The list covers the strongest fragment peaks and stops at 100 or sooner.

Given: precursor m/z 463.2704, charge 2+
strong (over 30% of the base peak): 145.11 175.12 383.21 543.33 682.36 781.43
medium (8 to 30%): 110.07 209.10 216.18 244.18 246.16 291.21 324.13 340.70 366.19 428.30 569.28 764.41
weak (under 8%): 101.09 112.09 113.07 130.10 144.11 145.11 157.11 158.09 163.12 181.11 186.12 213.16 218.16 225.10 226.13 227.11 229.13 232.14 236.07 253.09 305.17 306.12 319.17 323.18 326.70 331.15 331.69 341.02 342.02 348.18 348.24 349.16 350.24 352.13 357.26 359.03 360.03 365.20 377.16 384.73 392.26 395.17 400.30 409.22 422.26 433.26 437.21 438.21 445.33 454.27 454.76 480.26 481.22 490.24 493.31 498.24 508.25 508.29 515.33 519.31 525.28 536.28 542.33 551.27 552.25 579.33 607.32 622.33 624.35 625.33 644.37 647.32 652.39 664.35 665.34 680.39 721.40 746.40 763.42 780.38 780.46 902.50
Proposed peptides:
* [iTRAQ4plex]-VLADHAR [almost certain, 99%]
Modified residues: an iTRAQ 4-plex tag on the N-terminus | Chemical formula: C37[13C]3H68N13[15N]O11 | Monoisotopic mass: 924.5263 Da | Share of listed intensity explained: 69% | Backbone bonds with an ion: 6 of 6 | Protein: Alanine--tRNA ligase, cytoplasmic (Aars1, Q8BGQ7) | Location: 297-303 | Organism: Mus musculus | Observed mass: 924.526 Da | Order not shown by the fragments: none
Ions assigned: H immonium = 110.07, R-NH3 immonium = 112.09, tag ion = 145.11, y1-H2O = 157.11, y1-NH3 = 158.09, y1 = 175.12, internal HA-CO = 181.11, internal HA = 209.10, a1 = 216.18, internal DH-CO = 225.10, y2-NH3 = 229.13, b1 = 244.18, y2 = 246.16, internal DH = 253.09, internal ADH = 324.13, b5-H2O 2+ = 331.69, b5 2+ = 340.70, b2 = 357.26, y3-H2O = 365.20, y3-NH3 = 366.19, y3 = 383.21, internal ADHA = 395.17, a3 = 400.30, b3 = 428.30, internal LADH = 437.21, p-H2O 2+ = 454.27, p-NH3 2+ = 454.76, y4-NH3 = 481.22, y4 = 498.24, a4 = 515.33, b4 = 543.33, y5-H2O = 551.27, y5-NH3 = 552.25, y5 = 569.28, a5 = 652.39, y6-H2O = 664.35, y6-NH3 = 665.34, b5 = 680.39, y6 = 682.36

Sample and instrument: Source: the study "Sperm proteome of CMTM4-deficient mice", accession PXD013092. The sample comes from Mus musculus. Recorded for this sample: material: sperm; itraq mix: Cmtm4 knockout and wild type. Proteins were subjected to digestion with trypsin. Instrument used: Q Exactive.